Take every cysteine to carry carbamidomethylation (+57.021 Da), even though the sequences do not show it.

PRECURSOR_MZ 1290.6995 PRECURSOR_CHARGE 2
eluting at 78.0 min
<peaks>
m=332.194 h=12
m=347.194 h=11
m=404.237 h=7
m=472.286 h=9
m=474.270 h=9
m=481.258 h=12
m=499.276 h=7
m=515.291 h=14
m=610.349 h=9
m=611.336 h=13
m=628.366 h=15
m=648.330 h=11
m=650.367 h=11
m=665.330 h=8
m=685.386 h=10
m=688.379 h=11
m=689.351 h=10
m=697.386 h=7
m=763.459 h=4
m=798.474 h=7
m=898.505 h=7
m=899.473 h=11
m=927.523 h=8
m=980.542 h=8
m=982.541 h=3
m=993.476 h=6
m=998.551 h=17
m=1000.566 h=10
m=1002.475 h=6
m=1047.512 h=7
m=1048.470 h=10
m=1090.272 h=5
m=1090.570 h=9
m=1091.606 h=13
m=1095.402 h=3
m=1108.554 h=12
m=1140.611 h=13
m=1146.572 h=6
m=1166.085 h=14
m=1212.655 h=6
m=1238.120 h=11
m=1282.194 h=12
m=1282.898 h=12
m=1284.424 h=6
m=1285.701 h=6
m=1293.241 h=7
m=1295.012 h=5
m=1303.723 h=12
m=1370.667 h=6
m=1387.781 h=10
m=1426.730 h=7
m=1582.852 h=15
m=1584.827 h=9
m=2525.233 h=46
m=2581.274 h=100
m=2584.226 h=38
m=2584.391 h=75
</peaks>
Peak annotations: 332.194 = y3 +GQK; 474.270 = y5 +AA; 1582.852 = y16; 1090.570 = y22++; 515.291 = b5; 628.366 = b6 +I; 685.386 = b7 +G; 798.474 = b8 +L; 927.523 = b9 +E; 998.551 = b10 +A; 610.349 = b6-H2O; 611.336 = b6-NH3; 980.542 = b10-H2O; 1282.194 = precursor-NH3++
Candidates:
* VTTVNIGLEAPVQIVCGAANVAAGQK (0.90)
Theoretical neutral mass: 2579.3741 Da; Mass error: +4.0 ppm; Bond coverage: 9 of 25; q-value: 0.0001

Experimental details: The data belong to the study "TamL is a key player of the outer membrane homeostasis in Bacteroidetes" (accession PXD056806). The specimen is from Flavobacterium johnsoniae. Experimental condition: medium: CYE medium. The enzyme used for digestion was trypsin. What were the spectra measured on? timsTOF Pro.